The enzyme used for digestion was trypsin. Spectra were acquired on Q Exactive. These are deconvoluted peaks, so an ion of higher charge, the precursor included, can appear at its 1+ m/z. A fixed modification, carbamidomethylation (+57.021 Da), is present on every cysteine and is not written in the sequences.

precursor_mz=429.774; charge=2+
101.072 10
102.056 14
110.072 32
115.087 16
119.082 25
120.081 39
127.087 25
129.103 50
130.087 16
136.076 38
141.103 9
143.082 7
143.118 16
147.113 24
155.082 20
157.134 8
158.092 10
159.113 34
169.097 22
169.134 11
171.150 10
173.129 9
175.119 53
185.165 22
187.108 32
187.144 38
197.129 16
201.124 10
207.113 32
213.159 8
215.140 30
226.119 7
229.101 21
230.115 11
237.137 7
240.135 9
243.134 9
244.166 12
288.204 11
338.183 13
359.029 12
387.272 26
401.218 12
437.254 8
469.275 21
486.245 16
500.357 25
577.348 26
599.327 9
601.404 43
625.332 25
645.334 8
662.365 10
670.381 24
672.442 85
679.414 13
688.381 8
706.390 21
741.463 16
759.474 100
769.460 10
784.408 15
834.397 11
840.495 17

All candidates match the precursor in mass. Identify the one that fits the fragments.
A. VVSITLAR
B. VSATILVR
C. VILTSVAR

Best fit: B

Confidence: 0.99
Peak assignments:
- 175.119: y1
- 387.272: y3
- 500.357: y4
- 601.404: y5
- 672.442: y6
- 759.474: y7
- 187.108: b2
- 158.092: y1-NH3
- 741.463: y7-H2O
- 169.097: b2-H2O
- 240.135: b3-H2O
- 159.113: a2